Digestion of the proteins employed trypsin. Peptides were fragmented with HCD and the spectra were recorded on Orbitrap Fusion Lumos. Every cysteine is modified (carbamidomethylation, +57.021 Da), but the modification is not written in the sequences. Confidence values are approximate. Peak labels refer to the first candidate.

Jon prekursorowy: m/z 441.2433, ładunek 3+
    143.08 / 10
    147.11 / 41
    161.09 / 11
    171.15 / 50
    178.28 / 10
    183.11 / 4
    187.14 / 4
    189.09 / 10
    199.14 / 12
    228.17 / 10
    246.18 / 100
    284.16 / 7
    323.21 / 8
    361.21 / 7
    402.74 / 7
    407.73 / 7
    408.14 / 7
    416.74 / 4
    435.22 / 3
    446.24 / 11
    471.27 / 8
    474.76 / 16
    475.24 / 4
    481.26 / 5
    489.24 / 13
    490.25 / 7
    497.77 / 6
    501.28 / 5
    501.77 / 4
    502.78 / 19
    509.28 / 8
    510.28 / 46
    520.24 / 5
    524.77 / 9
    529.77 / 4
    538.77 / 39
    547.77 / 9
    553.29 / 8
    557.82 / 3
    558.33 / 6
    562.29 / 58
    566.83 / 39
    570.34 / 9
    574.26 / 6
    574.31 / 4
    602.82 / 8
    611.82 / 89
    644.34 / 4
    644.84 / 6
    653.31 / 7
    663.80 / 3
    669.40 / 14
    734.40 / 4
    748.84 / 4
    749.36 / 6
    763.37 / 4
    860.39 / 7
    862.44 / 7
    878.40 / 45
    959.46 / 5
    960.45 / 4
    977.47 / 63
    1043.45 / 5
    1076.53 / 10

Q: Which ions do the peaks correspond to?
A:
246.18  y2
611.82  y10 2+
562.29  y9 2+
171.15  a2
147.11  y1
538.77  b9 2+
669.40  b6
199.14  b2
1076.53  b9
228.17  y2-H2O
553.29  y9-H2O 2+
602.82  y10-H2O 2+
471.27  internal ERGK
408.14  internal YED
653.31  y5
490.25  y4
407.73  b7-H2O 2+
361.21  y3
497.77  y8 2+
481.26  b8 2+
529.77  b9-H2O 2+
416.74  b7 2+

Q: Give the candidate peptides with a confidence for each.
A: VVERGKYEDVK
Probability: 99%

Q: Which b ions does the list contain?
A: b2, b6, b7, b8 and b9.

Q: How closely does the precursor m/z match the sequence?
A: Theory gives m/z 441.2419; the error is then +3.3 ppm.

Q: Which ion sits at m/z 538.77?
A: m/z 538.77 is b9 2+: the first 9 residues (VVERGKYED), charge 2+.